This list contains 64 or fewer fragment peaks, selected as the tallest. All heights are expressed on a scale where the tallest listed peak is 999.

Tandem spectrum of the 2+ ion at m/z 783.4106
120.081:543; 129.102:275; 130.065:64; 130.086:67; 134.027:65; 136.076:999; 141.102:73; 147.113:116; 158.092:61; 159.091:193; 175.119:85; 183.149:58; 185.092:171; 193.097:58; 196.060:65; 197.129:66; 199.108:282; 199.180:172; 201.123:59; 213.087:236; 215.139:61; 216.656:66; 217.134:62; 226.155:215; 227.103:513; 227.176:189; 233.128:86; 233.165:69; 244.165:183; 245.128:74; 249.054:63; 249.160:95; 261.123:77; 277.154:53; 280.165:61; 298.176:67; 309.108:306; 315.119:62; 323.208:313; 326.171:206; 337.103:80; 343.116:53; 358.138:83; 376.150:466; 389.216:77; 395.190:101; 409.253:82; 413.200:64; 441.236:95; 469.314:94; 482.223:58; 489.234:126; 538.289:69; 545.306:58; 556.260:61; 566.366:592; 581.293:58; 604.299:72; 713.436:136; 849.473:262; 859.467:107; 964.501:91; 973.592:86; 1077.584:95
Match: DPYLLDPTLEYVK
Probability correct: 99%
Lower-ranked matches: none close
Formula: C74H112N14O23 | Calculated mass: 1564.8025 Da | Matched intensity: 36% | Cleavages seen: 7 of 12 | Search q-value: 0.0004 | Neutral mass: 1564.807 Da
Explained peaks:
129.102  y1-H2O
130.086  y1-NH3
136.076  imm Y
147.113  y1
185.092  a2
213.087  b2
326.171  int. LDP
358.138  b3-H2O
376.150  b3
441.236  int. PTLE
489.234  b4
538.289  y4
604.299  int. PTLEY
849.473  y7
964.501  y8
1077.584  y9

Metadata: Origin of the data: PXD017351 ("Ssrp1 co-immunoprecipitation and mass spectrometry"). Species: Mus musculus. Sample conditions: strain: E14 embryonic stem cells; material: cells; treatment: bait: 3HA-Ssrp1; extract: anti-HA immunoprecipitation. The digesting enzyme was trypsin. For these measurements the instrument was Q Exactive and fragmentation was done by HCD.